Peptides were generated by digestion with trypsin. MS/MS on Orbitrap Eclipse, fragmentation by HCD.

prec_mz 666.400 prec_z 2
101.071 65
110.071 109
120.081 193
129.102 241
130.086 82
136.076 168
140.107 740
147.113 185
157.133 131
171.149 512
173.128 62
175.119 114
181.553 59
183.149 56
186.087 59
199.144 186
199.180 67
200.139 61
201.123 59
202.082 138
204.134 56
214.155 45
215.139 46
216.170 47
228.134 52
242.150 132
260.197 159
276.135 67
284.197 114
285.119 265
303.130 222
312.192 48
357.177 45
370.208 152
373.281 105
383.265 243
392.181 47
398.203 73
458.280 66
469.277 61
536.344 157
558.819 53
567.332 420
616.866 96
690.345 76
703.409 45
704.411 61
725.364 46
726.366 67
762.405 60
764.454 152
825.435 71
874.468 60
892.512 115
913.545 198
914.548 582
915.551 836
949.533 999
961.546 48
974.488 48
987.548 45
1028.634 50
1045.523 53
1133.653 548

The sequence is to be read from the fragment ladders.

The precursor at m/z 666.400 with charge 2+ has a neutral mass of 1330.785 Da.

y ladder as read from the C-terminus, with water plus a proton (19.018) as the base:
y1 147.113: +128.095 = K
y2 260.197: +113.084 = L/I
y3 373.281: +113.084 = L/I
y4 536.344: +163.063 = Y
y6 764.454: +228.110 = a gap that may be D + L/I, or E + V, or M + P (this step gives no order)
y7 892.512: +128.058 = Q
y8 949.533: +57.021 = G
y? 1133.653: +184.120 = a gap that may be A + L/I (this step gives no order)
What is left from the last y ion to MH+: 198.14 = a gap consistent with V + V

The b series is read from the N-terminus and starts from a proton (1.007):
b2 199.144: +198.137 = a gap consistent with V + V
b? 383.265: +184.121 = a gap that may be A + L/I (this step gives no order)

From these steps alone: <gap 198.137><gap 184.121>GQ<gap 228.110>YLLK. I and L are not distinguished.

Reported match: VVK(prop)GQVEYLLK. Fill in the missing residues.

198.137 Da is VV, whose residues add up to 198.137.
184.121 Da is K(prop), whose residues add up to 184.121.
228.110 Da is VE, whose residues add up to 228.111.
The whole peptide comes to 1330.786 Da, against 1330.785 measured.

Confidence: 0.90
Peak labels: y8+ at 949.533, y9+ at 1133.653, a2+ at 171.149, y9++ at 567.332, b3+ at 383.265, y1-H2O+ at 129.102, b2+ at 199.144, y1+ at 147.113, imm. Y at 136.076, y2+ at 260.197, y4+ at 536.344, y6+ at 764.454, int(K(prop)GQ) at 370.208, int(K(prop)G) at 242.150, y7+ at 892.512, int(VK(prop)) at 284.197, y3+ at 373.281, y10++ at 616.866, y1-NH3+ at 130.086, imm. Q at 101.071, int(QV-CO) at 200.139, int(VK(prop)GQ) at 469.277, int(GQ) at 186.087, y9-NH3++ at 558.819, int(QV) at 228.134, int(VEY) at 392.181, int(K(prop)G-CO) at 214.155, int(QVE) at 357.177